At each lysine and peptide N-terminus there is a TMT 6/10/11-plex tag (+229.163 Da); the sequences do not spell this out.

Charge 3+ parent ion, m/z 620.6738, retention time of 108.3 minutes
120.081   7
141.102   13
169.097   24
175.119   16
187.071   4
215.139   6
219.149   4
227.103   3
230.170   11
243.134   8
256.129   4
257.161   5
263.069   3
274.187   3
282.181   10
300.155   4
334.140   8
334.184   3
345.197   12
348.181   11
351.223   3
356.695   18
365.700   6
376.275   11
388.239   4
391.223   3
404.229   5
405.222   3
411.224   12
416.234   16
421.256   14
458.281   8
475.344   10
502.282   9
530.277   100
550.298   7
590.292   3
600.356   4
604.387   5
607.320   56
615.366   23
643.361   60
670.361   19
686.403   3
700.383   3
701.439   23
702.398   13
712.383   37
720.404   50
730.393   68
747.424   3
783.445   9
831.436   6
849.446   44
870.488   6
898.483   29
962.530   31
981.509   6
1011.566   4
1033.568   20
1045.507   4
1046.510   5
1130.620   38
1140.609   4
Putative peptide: DANLSPALEIGEFVR
Confidence: 0.99
Could also be: none
Mods: only the fixed ones
Chemical formula: C80[13C]4H135N20[15N]O26
Monoisotopic mass: 1858.9992 Da
Precursor error: +0.2 ppm
Order taken from the database: none
Annotation: y1 175.119, y2 274.187, y3 421.256, y4 550.298, y5 607.320, y6 720.404, y7 849.446, y8 962.530, y9 1033.568, y10 1130.620, b1 345.197, b2 416.234, b3 530.277, b4 643.361, b5 730.393, b7 898.483, b8 1011.566, b9 1140.609, y2-NH3 257.161, y3-NH3 404.229, y5-NH3 590.292, y6-H2O 702.398, y7-H2O 831.436, b5-H2O 712.383, a2 388.239, a3 502.282, a4 615.366, a7 870.488, PA-CO internal 141.102, PA internal 169.097, GE internal 187.071, LE-CO internal 215.139, LE internal 243.134, SPA internal 256.129, PAL internal 282.181, EIG internal 300.155, GEF internal 334.140, PALE internal 411.224, imm(F) 120.081, whole tag 230.170
Looks chimeric with: DLPDLM(+15.99)DIPEVK, charge 3, m/z 620.34; its peaks: y1 376.275, b2 458.281, y2 475.344, y3 604.387, b4 670.361, y4 701.439, b5 783.445, b7 1045.507

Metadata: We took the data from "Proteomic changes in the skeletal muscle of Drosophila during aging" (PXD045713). Source species: Drosophila melanogaster. Protein digestion was performed with trypsin. The instrument in this experiment was Orbitrap Fusion; ions were fragmented by HCD.